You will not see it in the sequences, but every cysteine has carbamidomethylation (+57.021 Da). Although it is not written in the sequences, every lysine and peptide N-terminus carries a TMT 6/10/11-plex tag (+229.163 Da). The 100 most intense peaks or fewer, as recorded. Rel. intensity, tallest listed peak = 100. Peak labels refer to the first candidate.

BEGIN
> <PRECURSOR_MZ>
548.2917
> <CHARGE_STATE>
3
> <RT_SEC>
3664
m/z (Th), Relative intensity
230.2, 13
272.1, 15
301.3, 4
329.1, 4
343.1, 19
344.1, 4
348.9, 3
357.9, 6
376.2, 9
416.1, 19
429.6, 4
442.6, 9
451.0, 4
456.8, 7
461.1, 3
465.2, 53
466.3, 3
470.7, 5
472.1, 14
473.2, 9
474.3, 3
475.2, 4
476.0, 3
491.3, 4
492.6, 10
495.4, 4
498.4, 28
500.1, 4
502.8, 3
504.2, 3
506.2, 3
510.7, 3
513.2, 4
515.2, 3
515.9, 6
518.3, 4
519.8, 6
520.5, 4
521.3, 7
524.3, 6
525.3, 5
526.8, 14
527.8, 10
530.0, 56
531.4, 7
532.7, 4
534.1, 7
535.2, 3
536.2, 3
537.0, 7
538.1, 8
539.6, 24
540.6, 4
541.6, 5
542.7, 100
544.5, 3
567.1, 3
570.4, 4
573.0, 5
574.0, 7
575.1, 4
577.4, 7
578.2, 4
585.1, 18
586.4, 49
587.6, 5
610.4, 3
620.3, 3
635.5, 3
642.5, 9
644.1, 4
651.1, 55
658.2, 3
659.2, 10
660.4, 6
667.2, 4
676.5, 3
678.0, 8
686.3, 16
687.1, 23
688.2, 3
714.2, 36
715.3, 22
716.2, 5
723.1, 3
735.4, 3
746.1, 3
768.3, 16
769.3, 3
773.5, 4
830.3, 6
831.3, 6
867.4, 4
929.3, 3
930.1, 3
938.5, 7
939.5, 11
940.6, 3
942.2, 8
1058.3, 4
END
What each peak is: 272.1 is y2; 343.1 is y3; 416.1 is b7²⁺; 465.2 is b8²⁺; 472.1 is y4; 492.6 is y9²⁺; 530.0 is b9²⁺; 585.1 is y5; 586.4 is b10²⁺; 651.1 is b11²⁺; 659.2 is b5; 686.3 is b12²⁺; 714.2 is y6; 830.3 is b7; 929.3 is b8
Sequence: AADTANGVELEAPR - 0.99
Chemical formula: C66[13C]4H116N19[15N]O25; Calculated mass: 1641.8525 Da; Precursor error: +0.5 ppm; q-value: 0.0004; Neutral mass: 1641.853 Da

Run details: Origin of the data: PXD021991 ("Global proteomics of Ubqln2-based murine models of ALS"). Species in the dataset: Homo sapiens and Mus musculus. Sample conditions: material: hippocampus; tmt channels: Ubqln2 knockout and wild type littermates mixed; method: TMT10-plex SPS-MS3, Orbitrap Fusion; fraction: 5. Enzymatic digestion was performed using trypsin. Tandem mass spectra were obtained by CID. Low-resolution MS/MS; allow 0.5 m/z on fragment masses.